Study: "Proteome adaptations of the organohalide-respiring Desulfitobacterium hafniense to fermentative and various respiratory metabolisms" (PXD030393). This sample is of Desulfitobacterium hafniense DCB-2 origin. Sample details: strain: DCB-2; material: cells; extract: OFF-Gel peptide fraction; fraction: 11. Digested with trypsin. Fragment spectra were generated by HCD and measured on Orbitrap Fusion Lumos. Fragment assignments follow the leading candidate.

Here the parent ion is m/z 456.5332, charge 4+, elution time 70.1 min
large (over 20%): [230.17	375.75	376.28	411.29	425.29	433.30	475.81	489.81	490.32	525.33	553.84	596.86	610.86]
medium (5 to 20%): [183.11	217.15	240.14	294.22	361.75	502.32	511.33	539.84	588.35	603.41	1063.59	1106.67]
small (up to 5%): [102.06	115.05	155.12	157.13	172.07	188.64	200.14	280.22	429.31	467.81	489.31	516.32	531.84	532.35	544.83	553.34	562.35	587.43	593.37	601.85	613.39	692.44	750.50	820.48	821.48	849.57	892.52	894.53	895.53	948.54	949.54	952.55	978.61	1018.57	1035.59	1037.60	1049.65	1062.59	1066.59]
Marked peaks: y1 (376.28) | y1++ (188.64) | y2 (433.30) | y2++ (217.15) | y3 (490.32) | y4 (603.41) | b1 (587.43) | b1++ (294.22) | b2 (750.50) | b2++ (375.75) | b3 (849.57) | b3++ (425.29) | b4 (978.61) | b4++ (489.81) | b5 (1049.65) | b5++ (525.33) | b6 (1106.67) | b6++ (553.84) | b7++ (610.86) | b5-H2O++ (516.32) | b6-H2O++ (544.83) | b7-H2O++ (601.85) | internal-GG (115.05) | internal-GN (172.07) | Imm-E (102.06) | cleaved tag (230.17)
Plausible peptides:
1. (tmt)-K(tmt)YVEAGNLGGK(tmt) (99%)
Molecular formula: C74[13C]12H142N17[15N]3O22
Precursor error: +6.3 ppm
Share of listed intensity explained: 73%
Backbone bonds with an ion: 10 of 10
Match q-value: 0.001
Source protein: Putative K(+)-stimulated pyrophosphate-energized sodium pump (hppA, B8FXV7)
Protein's organism: Desulfitobacterium hafniense
Precursor neutral mass: 1822.104 Da
Order not shown by the fragments: none